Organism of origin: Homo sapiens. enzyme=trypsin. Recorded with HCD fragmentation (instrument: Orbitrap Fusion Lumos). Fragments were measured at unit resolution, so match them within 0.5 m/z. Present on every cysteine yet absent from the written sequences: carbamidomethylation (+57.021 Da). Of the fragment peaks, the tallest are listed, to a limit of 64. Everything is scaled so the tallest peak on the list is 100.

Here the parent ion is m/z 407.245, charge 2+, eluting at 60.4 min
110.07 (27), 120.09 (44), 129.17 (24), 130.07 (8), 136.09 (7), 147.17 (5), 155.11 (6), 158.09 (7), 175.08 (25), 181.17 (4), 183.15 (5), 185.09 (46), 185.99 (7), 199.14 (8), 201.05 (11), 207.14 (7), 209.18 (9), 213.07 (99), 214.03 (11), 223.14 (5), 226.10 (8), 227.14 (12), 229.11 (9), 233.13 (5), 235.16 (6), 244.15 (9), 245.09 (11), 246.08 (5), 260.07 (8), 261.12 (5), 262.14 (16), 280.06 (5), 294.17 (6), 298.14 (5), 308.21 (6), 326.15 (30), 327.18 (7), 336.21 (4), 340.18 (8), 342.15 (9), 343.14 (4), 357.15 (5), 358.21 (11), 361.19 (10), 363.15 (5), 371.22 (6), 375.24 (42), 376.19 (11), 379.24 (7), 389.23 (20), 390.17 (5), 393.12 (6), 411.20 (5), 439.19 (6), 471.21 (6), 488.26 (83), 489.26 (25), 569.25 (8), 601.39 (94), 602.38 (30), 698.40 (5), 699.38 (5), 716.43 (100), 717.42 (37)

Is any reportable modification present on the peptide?
None.

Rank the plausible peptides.
PDILLSR [secure, 99%]

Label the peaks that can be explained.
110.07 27 ?
120.09 44 ?
129.17 24 ?
130.07 8 ?
136.09 7 ?
147.17 5 ?
155.11 6 ?
158.09 7 y1-NH3
175.08 25 y1
181.17 4 ?
183.15 5 ?
185.09 46 a2
185.99 7 ?
199.14 8 ?
201.05 11 ?
207.14 7 ?
209.18 9 ?
213.07 99 b2
214.03 11 ?
223.14 5 ?
226.10 8 ?
227.14 12 ?
229.11 9 ?
233.13 5 ?
235.16 6 ?
244.15 9 y2-H2O
245.09 11 y2-NH3
246.08 5 ?
260.07 8 ?
261.12 5 ?
262.14 16 y2
280.06 5 ?
294.17 6 ?
298.14 5 a3
308.21 6 b3-H2O
326.15 30 b3
327.18 7 ?
336.21 4 ?
340.18 8 ?
342.15 9 ?
343.14 4 ?
357.15 5 y3-H2O
358.21 11 y3-NH3
361.19 10 ?
363.15 5 ?
371.22 6 ?
375.24 42 y3
376.19 11 y3 isotope
379.24 7 ?
389.23 20 ?
390.17 5 ?
393.12 6 ?
411.20 5 ?
439.19 6 b4
471.21 6 ?
488.26 83 y4
489.26 25 y4 isotope
569.25 8 ?
601.39 94 y5
602.38 30 y5 isotope
698.40 5 y6-H2O
699.38 5 y6-NH3
716.43 100 y6
717.42 37 y6 isotope

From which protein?
Nebulin (NEB, P20929), residues 1767 to 1773.

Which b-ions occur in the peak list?
b2, b3 and b4.

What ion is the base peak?
The ion observed at m/z 716.43 is y6. It represents the last 6 residues (DILLSR), charge 1+.